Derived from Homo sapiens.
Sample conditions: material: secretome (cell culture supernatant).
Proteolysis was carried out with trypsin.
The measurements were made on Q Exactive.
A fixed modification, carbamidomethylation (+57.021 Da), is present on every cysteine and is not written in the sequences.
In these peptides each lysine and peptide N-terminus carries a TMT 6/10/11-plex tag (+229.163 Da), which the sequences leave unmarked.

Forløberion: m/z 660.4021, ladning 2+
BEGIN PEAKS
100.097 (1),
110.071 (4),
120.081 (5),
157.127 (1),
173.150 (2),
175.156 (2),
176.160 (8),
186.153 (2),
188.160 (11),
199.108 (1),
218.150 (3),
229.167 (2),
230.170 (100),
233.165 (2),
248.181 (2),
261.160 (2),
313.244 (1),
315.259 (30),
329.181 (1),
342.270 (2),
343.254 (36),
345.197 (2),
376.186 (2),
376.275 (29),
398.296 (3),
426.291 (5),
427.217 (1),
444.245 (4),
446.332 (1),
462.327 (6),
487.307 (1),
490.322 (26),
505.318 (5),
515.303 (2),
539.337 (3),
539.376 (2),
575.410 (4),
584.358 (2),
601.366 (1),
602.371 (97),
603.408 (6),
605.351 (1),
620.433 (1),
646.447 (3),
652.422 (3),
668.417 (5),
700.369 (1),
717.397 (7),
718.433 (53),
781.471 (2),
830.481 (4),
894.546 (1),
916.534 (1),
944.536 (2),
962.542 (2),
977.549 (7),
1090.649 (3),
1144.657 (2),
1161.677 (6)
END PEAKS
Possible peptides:
1) IFLDPEK 99%
Precursor error: -0.4 ppm; Intensity explained: 82%; Bond coverage: 6 of 6; Protein match: Procollagen-lysine,2-oxoglutarate 5-dioxygenase 1 (PLOD1, Q02809); Protein positions: 186-192; Organism: Homo sapiens; Observed mass: 1318.790 Da
Matched peaks:
376.275  y1+
505.318  y2+
602.371  y3+
717.397  y4+
830.481  y5+
977.549  y6+
343.254  b1+
490.322  b2+
603.408  b3+
718.433  b4+
944.536  b6+
487.307  y2-H2O+
584.358  y3-H2O+
700.369  y4-NH3+
315.259  a1+
462.327  a2+
575.410  a3+
916.534  a6+
233.165  int(FL-CO)
261.160  int(FL)
376.186  int(FLD)
120.081  imm(F)
230.170  intact tag